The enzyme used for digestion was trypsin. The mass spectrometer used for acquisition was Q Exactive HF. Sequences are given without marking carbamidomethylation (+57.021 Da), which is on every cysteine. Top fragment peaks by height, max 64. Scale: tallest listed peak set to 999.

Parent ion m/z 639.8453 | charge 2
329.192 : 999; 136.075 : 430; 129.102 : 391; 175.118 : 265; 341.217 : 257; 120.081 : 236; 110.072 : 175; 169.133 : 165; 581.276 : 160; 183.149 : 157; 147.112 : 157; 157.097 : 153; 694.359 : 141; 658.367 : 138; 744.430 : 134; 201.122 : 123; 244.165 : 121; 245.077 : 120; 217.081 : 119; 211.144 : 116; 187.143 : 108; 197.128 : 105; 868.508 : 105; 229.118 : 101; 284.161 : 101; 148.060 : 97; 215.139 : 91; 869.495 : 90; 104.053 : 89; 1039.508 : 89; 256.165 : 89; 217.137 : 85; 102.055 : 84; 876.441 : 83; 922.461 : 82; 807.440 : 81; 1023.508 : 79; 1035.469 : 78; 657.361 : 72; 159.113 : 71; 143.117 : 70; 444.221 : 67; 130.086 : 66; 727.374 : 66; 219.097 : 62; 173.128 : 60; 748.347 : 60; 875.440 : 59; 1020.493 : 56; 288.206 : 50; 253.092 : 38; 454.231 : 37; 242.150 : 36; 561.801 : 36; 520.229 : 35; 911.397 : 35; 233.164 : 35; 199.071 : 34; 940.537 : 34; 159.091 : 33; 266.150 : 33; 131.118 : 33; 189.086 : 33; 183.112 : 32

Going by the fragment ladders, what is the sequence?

The precursor m/z of 639.8453 at charge 2+ translates to a neutral mass of 1277.676 Da.

y-ion series, C-terminus onward, starting at 19.018 (water plus a proton):
y1 175.118: +156.100 = R
y3 329.192: +154.074 = possibly G + P
y4 444.221: +115.029 = D
y5 581.276: +137.055 = H
y6 694.359: +113.083 = L/I
y7 807.440: +113.081 = L/I
y8 922.461: +115.021 = D
y9 1023.508: +101.047 = T
From the final y ion to the full peptide (MH+): 255.18 = possibly R + V

The b series goes from the N-terminus, and its starting value is a proton (1.007):
b 157.097: +156.090 = possibly R, or G + V
b 256.165: +99.068 = V

Partial sequence: [156.090 Da]VTDLLHD[154.074 Da]R. Leu and Ile weigh the same, so both are written L.

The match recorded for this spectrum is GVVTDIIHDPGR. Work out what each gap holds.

156.090: GV, 156.090 by calculation
154.074: PG, 154.074 by calculation
Total: 1277.673 Da calculated, 1277.676 Da from the precursor.

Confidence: 99%
Fragment matches: 329.19 -> y3, 129.10 -> a2, 175.12 -> y1, 110.07 -> H immonium, 581.28 -> y5, 157.10 -> b2, 694.36 -> y6, 256.17 -> b3, 922.46 -> y8, 807.44 -> y7, 1023.51 -> y9, 444.22 -> y4, 454.23 -> b5-H2O, 561.80 -> y10++